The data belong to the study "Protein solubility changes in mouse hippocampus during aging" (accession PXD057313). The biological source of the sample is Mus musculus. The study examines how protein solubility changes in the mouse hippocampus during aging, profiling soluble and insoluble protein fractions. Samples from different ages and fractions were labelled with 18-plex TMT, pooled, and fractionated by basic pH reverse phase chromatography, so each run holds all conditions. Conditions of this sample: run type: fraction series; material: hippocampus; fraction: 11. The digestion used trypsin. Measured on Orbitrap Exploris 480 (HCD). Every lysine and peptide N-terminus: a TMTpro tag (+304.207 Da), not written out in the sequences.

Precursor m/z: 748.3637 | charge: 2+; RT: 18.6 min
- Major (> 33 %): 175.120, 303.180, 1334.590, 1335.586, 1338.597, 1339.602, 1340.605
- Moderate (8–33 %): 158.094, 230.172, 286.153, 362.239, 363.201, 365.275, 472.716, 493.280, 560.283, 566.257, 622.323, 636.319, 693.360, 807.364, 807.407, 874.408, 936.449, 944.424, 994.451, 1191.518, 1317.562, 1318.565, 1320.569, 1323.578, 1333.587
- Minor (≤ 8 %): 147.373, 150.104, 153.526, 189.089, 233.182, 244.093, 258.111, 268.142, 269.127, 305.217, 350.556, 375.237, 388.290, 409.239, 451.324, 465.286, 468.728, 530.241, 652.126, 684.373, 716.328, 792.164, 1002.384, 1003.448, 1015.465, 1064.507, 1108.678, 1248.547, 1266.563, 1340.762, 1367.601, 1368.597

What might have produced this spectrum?
GMEANEQEQR
ID confidence: 99%

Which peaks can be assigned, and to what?
y1-NH3 = 158.094 | y1 = 175.120 | y2-NH3 = 286.153 | y2 = 303.180 | cleaved tag = 305.217 | b1 = 362.239 | a2 = 465.286 | b2 = 493.280 | y4 = 560.283 | b3 = 622.323 | b4 = 693.360 | b5 = 807.407 | y7 = 874.408 | b6 = 936.449 | y8 = 1003.448 | b7 = 1064.507

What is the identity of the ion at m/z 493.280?
Ion: b2. m/z: 493.280. Corresponds to the first 2 residues (GM), charge 1+.